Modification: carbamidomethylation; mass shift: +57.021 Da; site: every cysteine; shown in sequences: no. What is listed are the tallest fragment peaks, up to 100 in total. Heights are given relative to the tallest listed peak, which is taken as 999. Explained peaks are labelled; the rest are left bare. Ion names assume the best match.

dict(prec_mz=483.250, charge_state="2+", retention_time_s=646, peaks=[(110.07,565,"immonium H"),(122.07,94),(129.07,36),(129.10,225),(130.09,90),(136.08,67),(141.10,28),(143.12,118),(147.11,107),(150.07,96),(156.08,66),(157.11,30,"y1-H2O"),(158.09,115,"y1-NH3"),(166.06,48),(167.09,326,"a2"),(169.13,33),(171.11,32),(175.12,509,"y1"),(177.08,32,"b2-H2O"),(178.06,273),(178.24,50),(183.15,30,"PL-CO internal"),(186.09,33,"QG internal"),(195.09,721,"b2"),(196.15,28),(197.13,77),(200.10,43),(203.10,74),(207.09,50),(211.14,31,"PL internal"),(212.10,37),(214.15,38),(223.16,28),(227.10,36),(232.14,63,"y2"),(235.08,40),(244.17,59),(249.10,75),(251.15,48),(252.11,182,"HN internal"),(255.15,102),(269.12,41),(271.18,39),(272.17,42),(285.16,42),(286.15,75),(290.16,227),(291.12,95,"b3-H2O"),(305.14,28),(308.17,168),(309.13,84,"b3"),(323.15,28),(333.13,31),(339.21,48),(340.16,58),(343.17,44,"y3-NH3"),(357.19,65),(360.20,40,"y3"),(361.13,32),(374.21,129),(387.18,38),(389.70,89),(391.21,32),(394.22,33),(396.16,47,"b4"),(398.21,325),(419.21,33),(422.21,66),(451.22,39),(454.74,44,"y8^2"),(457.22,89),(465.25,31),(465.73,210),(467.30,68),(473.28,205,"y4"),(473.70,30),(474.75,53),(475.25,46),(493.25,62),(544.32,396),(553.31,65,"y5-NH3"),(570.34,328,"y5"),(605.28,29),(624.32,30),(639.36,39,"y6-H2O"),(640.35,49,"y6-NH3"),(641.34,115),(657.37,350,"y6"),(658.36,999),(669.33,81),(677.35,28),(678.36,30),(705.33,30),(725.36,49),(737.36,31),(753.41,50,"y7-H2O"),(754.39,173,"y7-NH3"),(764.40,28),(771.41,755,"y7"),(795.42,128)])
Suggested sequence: GHNSPLQGR - 99%
Modified residues: none
Molecular formula: C39H64N16O13
Calculated monoisotopic mass: 964.4839 Da
Order not shown by the fragments: none
Probable co-eluting peptide: GLHNAVAQR [z=2] - b2 = 171.11, b3 = 308.17, y3 = 374.21, b4 = 422.21, b5 = 493.25, y5 = 544.32, y6 = 658.36, y7 = 795.42

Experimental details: The sample was sourced from Moorella thermoacetica ATCC 39073. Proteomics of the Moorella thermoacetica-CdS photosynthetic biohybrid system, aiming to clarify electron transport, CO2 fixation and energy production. Sample details: strain: ATCC 39073. The protease here was trypsin. The mass spectrometer used was Orbitrap Fusion Lumos, with HCD as the fragmentation method.